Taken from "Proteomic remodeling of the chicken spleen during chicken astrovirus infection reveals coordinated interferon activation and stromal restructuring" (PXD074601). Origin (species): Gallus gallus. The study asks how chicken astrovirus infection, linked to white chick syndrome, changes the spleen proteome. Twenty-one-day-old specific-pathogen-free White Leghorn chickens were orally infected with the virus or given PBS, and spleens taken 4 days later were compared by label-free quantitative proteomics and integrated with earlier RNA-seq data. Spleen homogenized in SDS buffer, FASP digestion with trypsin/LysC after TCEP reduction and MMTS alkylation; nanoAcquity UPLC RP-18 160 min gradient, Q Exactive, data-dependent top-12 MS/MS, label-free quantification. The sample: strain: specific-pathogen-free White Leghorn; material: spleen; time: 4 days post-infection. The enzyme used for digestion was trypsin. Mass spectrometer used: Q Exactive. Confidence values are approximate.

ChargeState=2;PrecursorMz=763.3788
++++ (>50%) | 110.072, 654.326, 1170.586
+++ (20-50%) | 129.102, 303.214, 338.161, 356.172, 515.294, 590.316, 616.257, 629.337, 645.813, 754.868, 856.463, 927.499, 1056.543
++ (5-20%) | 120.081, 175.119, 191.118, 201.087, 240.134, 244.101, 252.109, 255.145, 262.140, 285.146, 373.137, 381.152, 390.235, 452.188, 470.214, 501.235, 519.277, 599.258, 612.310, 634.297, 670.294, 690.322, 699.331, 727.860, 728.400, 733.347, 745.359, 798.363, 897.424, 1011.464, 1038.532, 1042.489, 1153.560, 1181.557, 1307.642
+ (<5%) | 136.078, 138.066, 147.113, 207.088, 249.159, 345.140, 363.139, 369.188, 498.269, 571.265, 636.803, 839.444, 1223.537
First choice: AFHNEAQVNPDRK
Certainty: 99%
PTMs: none | Calculated monoisotopic mass: 1524.7433 Da | Share of listed intensity explained: 76% | Cleavages seen: 11 of 12 | Protein: T-complex protein 1 subunit alpha (TCP1, Q5ZMG9) | Residues: 472-484 | Taxon: Gallus gallus
Fragment annotation: immonium H (110.072), immonium F (120.081), y1-H2O (129.102), y1 (147.113), a2 (191.118), int EA (201.087), int HN (252.109), y2 (303.214), b3-H2O (338.161), b3 (356.172), int HNE-H2O (363.139), int PDR (369.188), int HNE (381.152), int HNEA (452.188), b4 (470.214), y4-NH3 (498.269), y4 (515.294), a5 (571.265), b5 (599.258), y5-NH3 (612.310), y5 (629.337), y11-NH3^2 (645.813), y11^2 (654.326), b6 (670.294), b12^2 (690.322), y12^2 (727.860), y6 (728.400), parent-NH3^2 (754.868), y7-NH3 (839.444), y7 (856.463), b8 (897.424), y8 (927.499), b9 (1011.464), y9-H2O (1038.532), y9 (1056.543), y10-NH3 (1153.560), y10 (1170.586), b11 (1223.537), y11 (1307.642)